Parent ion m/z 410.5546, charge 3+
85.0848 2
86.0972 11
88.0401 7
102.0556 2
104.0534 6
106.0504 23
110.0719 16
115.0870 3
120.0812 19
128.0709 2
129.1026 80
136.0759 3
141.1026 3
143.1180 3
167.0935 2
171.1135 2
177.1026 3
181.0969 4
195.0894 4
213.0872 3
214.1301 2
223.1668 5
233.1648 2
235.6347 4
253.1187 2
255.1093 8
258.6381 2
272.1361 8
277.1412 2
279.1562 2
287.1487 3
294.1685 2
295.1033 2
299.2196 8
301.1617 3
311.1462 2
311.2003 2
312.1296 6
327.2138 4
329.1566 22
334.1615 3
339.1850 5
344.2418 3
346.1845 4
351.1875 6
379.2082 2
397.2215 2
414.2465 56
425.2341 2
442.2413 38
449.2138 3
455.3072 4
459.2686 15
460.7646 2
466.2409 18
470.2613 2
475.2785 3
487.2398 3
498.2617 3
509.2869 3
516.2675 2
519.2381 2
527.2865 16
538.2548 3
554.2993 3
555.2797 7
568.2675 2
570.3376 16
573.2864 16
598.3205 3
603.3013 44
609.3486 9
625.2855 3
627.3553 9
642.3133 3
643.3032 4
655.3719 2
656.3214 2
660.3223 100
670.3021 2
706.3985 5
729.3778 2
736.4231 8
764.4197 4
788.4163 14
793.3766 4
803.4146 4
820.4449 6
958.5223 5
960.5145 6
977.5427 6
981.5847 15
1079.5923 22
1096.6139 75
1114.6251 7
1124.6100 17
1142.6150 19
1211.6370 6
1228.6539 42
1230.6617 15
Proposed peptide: DRGIKGHRGFS
Assignment confidence: 0.99
Alternative assignments: -
Molecular formula: C52H84N20O15
Error: -0.4 ppm
Share of listed intensity explained: 60%
Cleavages seen: 10 of 10
Protein match: Collagen alpha-1(I) chain (COL1A1, P02452)
Precursor neutral mass: 1228.642 Da
Annotation:
y(1): 106.0504
y(2): 253.1187
y(4): 466.2409
y(5): 603.3013
y(6): 660.3223
y(7): 788.4163
y(9): 958.5223
y(10): 1114.6251
b(2): 272.1361
b(3): 329.1566
b(4): 442.2413
b(5): 570.3376
b(6): 627.3553
b(7): 764.4197
b(8)^2: 460.7646
b(9): 977.5427
b(10): 1124.6100
y(4)-17: 449.2138
y(6)-18: 642.3133
y(10)-18: 1096.6139
b(2)-17: 255.1093
b(3)-18: 311.1462
b(3)-17: 312.1296
b(6)-18: 609.3486
b(9)-17: 960.5145
b(10)-17^2: 554.2993
a(1): 88.0401
a(3): 301.1617
a(4): 414.2465
a(7): 736.4231
internal GI-28: 143.1180
internal GH-28: 167.0935
internal GI: 171.1135
internal GH: 195.0894
internal RG: 214.1301
internal HR: 294.1685
internal RGI: 327.2138
internal GHR: 351.1875
internal RGIK: 455.3072
internal HRGF: 498.2617
imm. L/I: 86.0972
imm. H: 110.0719
imm. F: 120.0812

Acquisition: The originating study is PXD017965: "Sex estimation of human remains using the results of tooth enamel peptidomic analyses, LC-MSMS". The origin of the sample is Homo sapiens. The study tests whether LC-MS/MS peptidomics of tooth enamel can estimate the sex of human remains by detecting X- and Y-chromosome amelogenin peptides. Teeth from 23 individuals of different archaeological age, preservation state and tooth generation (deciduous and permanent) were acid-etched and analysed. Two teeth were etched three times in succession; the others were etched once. Experimental condition: material: tooth enamel (archaeological remains). Sample preparation did not include digestion with a protease. Acquired on Q Exactive.